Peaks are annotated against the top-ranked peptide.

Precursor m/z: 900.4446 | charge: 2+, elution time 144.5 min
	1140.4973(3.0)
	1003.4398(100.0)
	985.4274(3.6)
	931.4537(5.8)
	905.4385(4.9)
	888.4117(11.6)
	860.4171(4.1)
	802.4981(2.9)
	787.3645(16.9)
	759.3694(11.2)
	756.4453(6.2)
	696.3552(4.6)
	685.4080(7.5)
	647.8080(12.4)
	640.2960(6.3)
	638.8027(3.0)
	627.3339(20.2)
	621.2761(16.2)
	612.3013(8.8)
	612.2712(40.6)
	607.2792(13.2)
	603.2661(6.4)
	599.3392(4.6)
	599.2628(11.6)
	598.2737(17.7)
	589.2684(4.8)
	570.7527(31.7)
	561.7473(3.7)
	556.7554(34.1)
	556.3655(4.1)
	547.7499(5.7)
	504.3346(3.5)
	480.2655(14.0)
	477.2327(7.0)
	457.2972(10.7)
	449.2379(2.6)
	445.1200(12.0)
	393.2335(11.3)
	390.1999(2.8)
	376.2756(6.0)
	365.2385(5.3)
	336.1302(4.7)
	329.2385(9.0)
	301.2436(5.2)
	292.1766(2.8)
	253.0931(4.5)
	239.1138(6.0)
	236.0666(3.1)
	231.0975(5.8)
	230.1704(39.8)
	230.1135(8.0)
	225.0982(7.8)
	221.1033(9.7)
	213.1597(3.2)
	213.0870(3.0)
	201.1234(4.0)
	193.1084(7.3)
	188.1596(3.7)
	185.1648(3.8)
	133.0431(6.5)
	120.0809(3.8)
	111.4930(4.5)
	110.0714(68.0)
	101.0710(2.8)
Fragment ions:
ion	m/z
imm. Q	101.0710
imm. H	110.0714
imm. F	120.0809
imm. C(cam)	133.0431
VL-CO internal	185.1648
TV internal	201.1234
VL internal	213.1597
HT-H2O internal	221.1033
DH-CO internal	225.0982
y2-H2O	230.1135
intact tag	230.1704
y2-NH3	231.0975
HT internal	239.1138
DH internal	253.0931
a1	365.2385
b1	393.2335
b2	480.2655
b7-H2O^2	561.7473
b7^2	570.7527
a3	599.3392
b8-H2O^2	612.2712
b8^2	621.2761
b3	627.3339
a4	759.3694
b4	787.3645
a5	860.4171
b5	888.4117
b6-H2O	985.4274
b6	1003.4398
b7	1140.4973
Best hit: (tmt)-YSFC(cam)TDHTVLVQT
ID confidence: near certain
Elemental formula: C77[13C]4H123N18[15N]O25S | Monoisotopic mass: 1798.8763 Da | Bonds covered: 8 of 12 | Protein match: Fibronectin (FN1, P02751) | Location: 398-410 | Protein's organism: Homo sapiens | Cleavage: one end was not made by the enzyme

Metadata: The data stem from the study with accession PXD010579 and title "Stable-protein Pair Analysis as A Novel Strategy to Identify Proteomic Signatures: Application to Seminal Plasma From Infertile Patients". The specimen is from Homo sapiens. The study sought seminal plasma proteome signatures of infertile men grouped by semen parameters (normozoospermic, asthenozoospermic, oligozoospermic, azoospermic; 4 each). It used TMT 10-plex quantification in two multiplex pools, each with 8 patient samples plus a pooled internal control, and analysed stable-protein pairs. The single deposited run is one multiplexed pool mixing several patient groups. Sample details: material: seminal plasma. The digesting enzyme was trypsin. Instrument: LTQ Orbitrap Velos, HCD.